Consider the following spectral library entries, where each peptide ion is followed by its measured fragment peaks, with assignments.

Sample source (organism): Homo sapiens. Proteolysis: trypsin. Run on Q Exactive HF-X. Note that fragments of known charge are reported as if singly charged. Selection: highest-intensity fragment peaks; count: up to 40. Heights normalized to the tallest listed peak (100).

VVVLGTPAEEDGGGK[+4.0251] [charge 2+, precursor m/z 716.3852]
201.12 10
227.07 26 internal ED-H2O
233.17 78
245.08 12 internal ED
249.12 18
261.16 27
266.16 49
277.12 15
284.17 48
298.14 9 internal PAE
298.21 46 b3
322.21 11 y4
326.14 10
399.20 12
470.23 23
566.27 11 y6
585.26 17
707.34 13
714.30 25
745.34 15
813.37 40
845.39 10 y9-H2O
852.38 15
862.40 12
863.41 100 y9
924.40 10
942.42 58
964.45 21 y10
1003.46 36 y11-H2O
1021.48 92 y11
1116.54 10 y12-H2O
1134.56 63 y12
1233.62 21 y13
1234.64 9 y13+i
1315.72 29
1321.61 12
1333.73 51
1487.66 11
1794.94 9
1809.75 11
Match probability: 99%

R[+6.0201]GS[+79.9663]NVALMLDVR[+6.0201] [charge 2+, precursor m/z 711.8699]
203.10 2
211.15 1
220.15 2 b2
231.10 2
263.18 1 y2-NH3
279.20 2
280.21 52 y2
282.18 1
289.17 3 b3-H3PO4
342.13 2
345.14 2
357.25 2
403.21 1 b4-H3PO4
413.17 2
428.04 1
457.72 2
458.22 3 b8^2
508.01 2
600.26 1 b5
655.37 2
671.29 1 b6
688.29 2
769.41 2
823.49 2 y7
868.47 2
896.40 1
914.44 2
915.43 3 b8
1028.53 5
1036.60 5 y9
1045.56 37 b10-H3PO4
1063.57 8
1105.62 1 y10-H3PO4
1143.54 13 b10
1145.56 1
1306.75 12
1324.76 100
1342.77 21
1404.72 3
1422.74 37 prec
Match probability: 99%

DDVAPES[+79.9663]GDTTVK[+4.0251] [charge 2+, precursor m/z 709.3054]
203.07 4 a2
227.10 3 internal PE
231.06 18 b2
242.16 3
252.18 4
302.14 12 a3
314.13 3
330.13 49 b3
335.22 4
401.17 7 b4
442.30 7
452.30 6 y4
474.20 5
495.76 4 y10-H3PO4^2
500.22 3 y9-H2O^2
566.15 3 internal PES[+79.9663]GD
610.82 4
611.37 5
624.35 4 y6
642.82 2
656.29 3
659.83 4
660.34 5
693.37 9 y7-H3PO4
732.22 3
769.34 3
791.35 4 y7
817.39 8
822.42 8 y8-H3PO4
901.46 6
918.46 6
919.47 94 y9-H3PO4
990.51 15 y10-H3PO4
1017.44 100 y9
1088.48 24 y10
1186.66 6
1202.65 6
1266.64 5
1301.65 13
1418.67 7
Match probability: 98%